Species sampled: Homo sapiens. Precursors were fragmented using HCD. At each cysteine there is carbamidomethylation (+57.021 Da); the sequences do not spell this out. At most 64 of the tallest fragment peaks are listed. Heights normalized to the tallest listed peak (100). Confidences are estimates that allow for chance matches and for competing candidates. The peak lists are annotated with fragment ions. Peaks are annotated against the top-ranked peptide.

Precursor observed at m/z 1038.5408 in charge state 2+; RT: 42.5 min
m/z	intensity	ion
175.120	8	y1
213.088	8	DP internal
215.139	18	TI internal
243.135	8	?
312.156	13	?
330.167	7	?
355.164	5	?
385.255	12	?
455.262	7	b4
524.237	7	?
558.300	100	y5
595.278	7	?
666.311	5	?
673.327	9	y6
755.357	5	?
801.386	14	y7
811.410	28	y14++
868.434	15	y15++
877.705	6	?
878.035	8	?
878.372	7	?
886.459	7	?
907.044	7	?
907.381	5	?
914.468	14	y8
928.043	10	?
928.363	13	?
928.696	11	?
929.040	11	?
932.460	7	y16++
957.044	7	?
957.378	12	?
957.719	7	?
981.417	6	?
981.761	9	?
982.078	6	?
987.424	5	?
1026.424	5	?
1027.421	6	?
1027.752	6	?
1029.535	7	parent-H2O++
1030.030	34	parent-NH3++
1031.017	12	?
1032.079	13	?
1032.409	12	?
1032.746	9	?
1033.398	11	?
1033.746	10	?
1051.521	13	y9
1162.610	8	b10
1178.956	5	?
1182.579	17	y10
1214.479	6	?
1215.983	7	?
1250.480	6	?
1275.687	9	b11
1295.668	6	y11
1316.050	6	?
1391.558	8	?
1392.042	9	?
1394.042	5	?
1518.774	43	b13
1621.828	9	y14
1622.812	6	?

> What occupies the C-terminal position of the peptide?
R, arginine.

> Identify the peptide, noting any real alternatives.
1) VLQNPQTIMHIQDPASQR (prob. 99%)

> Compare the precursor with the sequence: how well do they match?
Compared with the calculated m/z (1038.5364), the error amounts to +4.3 ppm.

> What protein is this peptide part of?
NAD kinase (NADK, O95544), residues 80 to 97.

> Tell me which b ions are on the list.
b4, b10, b11 and b13.